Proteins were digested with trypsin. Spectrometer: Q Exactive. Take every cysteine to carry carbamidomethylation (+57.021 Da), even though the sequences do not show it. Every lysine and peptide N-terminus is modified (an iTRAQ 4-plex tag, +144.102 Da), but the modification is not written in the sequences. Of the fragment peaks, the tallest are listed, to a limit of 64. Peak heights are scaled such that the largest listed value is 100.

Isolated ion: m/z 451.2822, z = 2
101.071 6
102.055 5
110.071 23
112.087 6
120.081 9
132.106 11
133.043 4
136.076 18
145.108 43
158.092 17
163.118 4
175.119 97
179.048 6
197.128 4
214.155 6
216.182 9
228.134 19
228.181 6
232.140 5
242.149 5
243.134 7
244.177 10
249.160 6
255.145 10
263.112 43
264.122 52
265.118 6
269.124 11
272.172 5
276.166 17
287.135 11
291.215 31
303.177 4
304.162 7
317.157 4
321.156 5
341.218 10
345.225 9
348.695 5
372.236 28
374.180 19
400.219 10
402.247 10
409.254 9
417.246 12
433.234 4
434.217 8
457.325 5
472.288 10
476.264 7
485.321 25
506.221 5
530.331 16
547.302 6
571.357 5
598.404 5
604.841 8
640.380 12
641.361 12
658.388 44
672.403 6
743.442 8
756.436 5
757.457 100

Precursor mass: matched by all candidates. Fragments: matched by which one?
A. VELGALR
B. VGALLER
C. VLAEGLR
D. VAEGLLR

VGALLER, labeled B. For the b and y ions, the match counts are 3 for A, 9 for B, 4 for C and 3 for D.

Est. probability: 0.98
Annotation: 102.055 [immonium E], 112.087 [immonium R-NH3], 145.108 [intact tag], 158.092 [y1-NH3], 175.119 [y1], 216.182 [a1], 242.149 [int. GAL], 244.177 [b1], 287.135 [y2-NH3], 304.162 [y2], 372.236 [b3], 400.219 [y3-NH3], 417.246 [y3], 457.325 [a4], 485.321 [b4], 530.331 [y4], 598.404 [b5], 640.380 [y6-H2O], 641.361 [y6-NH3], 658.388 [y6]